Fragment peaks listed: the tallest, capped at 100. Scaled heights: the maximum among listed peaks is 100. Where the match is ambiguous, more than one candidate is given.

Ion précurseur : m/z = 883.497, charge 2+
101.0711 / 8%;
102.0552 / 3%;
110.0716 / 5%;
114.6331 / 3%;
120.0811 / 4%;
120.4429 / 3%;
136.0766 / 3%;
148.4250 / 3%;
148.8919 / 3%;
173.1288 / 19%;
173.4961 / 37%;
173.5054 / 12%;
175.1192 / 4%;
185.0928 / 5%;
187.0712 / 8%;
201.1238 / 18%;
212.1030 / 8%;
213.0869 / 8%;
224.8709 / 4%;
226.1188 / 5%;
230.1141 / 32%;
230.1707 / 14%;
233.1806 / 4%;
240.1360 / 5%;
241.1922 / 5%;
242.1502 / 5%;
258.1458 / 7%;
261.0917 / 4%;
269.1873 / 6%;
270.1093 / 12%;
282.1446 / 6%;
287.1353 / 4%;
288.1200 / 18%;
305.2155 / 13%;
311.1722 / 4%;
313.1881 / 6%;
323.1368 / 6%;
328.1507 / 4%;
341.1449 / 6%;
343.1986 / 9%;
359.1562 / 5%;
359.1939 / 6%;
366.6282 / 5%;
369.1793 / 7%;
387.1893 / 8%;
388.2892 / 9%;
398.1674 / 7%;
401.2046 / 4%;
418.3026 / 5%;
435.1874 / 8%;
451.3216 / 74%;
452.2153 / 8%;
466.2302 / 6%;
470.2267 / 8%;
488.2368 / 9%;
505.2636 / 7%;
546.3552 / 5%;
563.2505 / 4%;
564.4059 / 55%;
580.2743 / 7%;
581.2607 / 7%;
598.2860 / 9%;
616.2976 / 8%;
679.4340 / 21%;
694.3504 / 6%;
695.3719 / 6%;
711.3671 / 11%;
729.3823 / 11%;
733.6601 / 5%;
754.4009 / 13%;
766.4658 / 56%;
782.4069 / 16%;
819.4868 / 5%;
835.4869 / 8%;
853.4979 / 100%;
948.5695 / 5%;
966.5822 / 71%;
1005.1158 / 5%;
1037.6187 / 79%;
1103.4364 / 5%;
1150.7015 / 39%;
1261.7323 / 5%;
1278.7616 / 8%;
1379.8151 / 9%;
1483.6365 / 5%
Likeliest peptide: SLGETQLALSSDLK(tmtpro)
Posterior probability: 0.99
Mods: a TMTpro tag on K14 | Theoretical neutral mass: 1764.9794 Da | Protein: Cytoskeleton-associated protein 4 (Ckap4, Q8BMK4) | Protein positions: 450-463 | Protein's organism: Mus musculus | Residues whose order the peaks leave open: S1-L2
Fragment ions: 101.07 is Q immonium | 102.06 is E immonium | 173.13 is a2 | 187.07 is int(GE) | 201.12 is b2 | 212.10 is int(TQ-H2O) | 230.11 is int(TQ) | 240.14 is b3-H2O | 242.15 is int(QL) | 258.15 is b3 | 270.11 is int(GET-H2O) | 288.12 is int(GET) | 305.22 is intact tag | 313.19 is int(QLA) | 341.14 is int(ETQ-H2O) | 343.20 is int(TQL) | 359.16 is int(ETQ) | 359.19 is a4 | 369.18 is b4-H2O | 387.19 is b4 | 401.20 is int(LGET) | 451.32 is y1 | 470.23 is b5-H2O | 488.24 is b5 | 564.41 is y2 | 598.29 is b6-H2O | 616.30 is b6 | 679.43 is y3 | 711.37 is b7-H2O | 729.38 is b7 | 766.47 is y4 | 782.41 is b8-H2O | 835.49 is y5-H2O | 853.50 is y5 | 948.57 is y6-H2O | 966.58 is y6 | 1037.62 is y7 | 1150.70 is y8 | 1261.73 is y9-NH3 | 1278.76 is y9 | 1379.82 is y10

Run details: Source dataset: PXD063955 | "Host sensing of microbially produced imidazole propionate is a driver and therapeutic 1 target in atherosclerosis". Biological source: Mus musculus. Proteolysis was carried out with trypsin. Acquisition details: instrument Orbitrap Fusion, fragmentation HCD.